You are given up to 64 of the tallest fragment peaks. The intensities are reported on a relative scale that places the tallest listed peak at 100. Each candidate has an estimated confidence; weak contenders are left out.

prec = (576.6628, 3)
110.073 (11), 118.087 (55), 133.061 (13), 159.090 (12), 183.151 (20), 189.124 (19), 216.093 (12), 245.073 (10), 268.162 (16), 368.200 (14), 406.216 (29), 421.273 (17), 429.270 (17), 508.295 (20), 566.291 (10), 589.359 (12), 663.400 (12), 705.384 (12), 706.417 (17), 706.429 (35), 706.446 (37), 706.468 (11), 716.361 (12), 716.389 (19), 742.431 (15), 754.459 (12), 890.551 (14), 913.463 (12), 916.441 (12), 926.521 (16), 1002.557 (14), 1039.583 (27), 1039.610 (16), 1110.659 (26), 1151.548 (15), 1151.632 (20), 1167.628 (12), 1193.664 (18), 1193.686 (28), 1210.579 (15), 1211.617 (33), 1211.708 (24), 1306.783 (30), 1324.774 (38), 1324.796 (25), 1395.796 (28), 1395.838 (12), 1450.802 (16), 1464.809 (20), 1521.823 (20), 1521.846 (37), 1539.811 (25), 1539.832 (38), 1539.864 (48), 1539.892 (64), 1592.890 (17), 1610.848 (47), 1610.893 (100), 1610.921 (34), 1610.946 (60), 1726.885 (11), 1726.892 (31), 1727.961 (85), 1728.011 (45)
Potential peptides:
- NDRTKTPIIATLASGAV (strong)
Mods: none; Chemical formula: C74H130N22O25; Calculated monoisotopic mass: 1726.9577 Da; Error: +5.1 ppm; Explained intensity: 33%; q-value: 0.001; From protein: High affinity cationic amino acid transporter 1 (SLC7A1, P30825)
Fragment matches:
110.073 (11) <n/a>, 118.087 (55) <y1>, 133.061 (13) <n/a>, 159.090 (12) <n/a>, 183.151 (20) <n/a>, 189.124 (19) <y2>, 216.093 (12) <n/a>, 245.073 (10) <n/a>, 268.162 (16) <n/a>, 368.200 (14) <n/a>, 406.216 (29) <n/a>, 421.273 (17) <n/a>, 429.270 (17) <n/a>, 508.295 (20) <n/a>, 566.291 (10) <n/a>, 589.359 (12) <n/a>, 663.400 (12) <y14-NH3++>, 705.384 (12) <n/a>, 706.417 (17) <n/a>, 706.429 (35) <n/a>, 706.446 (37) <n/a>, 706.468 (11) <n/a>, 716.361 (12) <b6>, 716.389 (19) <n/a>, 742.431 (15) <n/a>, 754.459 (12) <n/a>, 890.551 (14) <n/a>, 913.463 (12) <n/a>, 916.441 (12) <n/a>, 926.521 (16) <b8>, 1002.557 (14) <n/a>, 1039.583 (27) <b9>, 1039.610 (16) <n/a>, 1110.659 (26) <n/a>, 1151.548 (15) <n/a>, 1151.632 (20) <n/a>, 1167.628 (12) <n/a>, 1193.664 (18) <b11-H2O>, 1193.686 (28) <n/a>, 1210.579 (15) <n/a>, 1211.617 (33) <n/a>, 1211.708 (24) <n/a>, 1306.783 (30) <n/a>, 1324.774 (38) <b12>, 1324.796 (25) <n/a>, 1395.796 (28) <b13>, 1395.838 (12) <n/a>, 1450.802 (16) <n/a>, 1464.809 (20) <b14-H2O>, 1521.823 (20) <n/a>, 1521.846 (37) <b15-H2O>, 1539.811 (25) <n/a>, 1539.832 (38) <n/a>, 1539.864 (48) <b15>, 1539.892 (64) <n/a>, 1592.890 (17) <b16-H2O>, 1610.848 (47) <n/a>, 1610.893 (100) <b16>, 1610.921 (34) <n/a>, 1610.946 (60) <n/a>, 1726.885 (11) <n/a>, 1726.892 (31) <n/a>, 1727.961 (85) <precursor>, 1728.011 (45) <n/a>

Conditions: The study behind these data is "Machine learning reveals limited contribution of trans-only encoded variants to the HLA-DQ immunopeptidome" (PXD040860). Sample origin: Homo sapiens. Experimental condition: run type: fraction series; strain: IHW09090; material: HLA-homozygous B lymphoblastoid cells; medium: RPMI with 15% fetal bovine serum and sodium pyruvate; extract: HLA-DQ-bound peptides (SPVL3 antibody affinity eluate); fraction: RP-HPLC fraction 22. Protease: none. MS used: TripleTOF 5600.